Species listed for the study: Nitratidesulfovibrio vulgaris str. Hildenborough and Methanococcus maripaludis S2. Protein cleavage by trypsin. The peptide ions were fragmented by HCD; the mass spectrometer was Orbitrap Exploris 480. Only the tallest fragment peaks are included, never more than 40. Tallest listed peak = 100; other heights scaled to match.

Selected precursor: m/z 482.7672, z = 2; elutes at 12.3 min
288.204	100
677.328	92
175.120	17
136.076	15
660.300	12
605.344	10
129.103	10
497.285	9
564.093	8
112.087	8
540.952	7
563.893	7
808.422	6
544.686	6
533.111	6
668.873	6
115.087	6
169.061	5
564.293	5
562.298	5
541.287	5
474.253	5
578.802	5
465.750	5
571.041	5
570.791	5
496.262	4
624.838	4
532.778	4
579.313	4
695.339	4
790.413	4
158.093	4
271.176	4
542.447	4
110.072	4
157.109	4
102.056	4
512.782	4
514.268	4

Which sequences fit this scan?
RIYEDIR
Confidence: 99%
Close rivals: nothing close

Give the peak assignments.
y1 175.120
y2 288.204
y5 695.339
y6 808.422
b4 562.298
b5 677.328
b6 790.413
y1-H2O 157.109
y1-NH3 158.093
y2-NH3 271.176
y4-H2O 514.268
b5-NH3 660.300
precursor-NH3^2 474.253
imm. E 102.056
imm. R-NH3 112.087
imm. Y 136.076

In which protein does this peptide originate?
Arginine decarboxylase (speA, Q72F01, Nitratidesulfovibrio vulgaris), residues 617 to 623.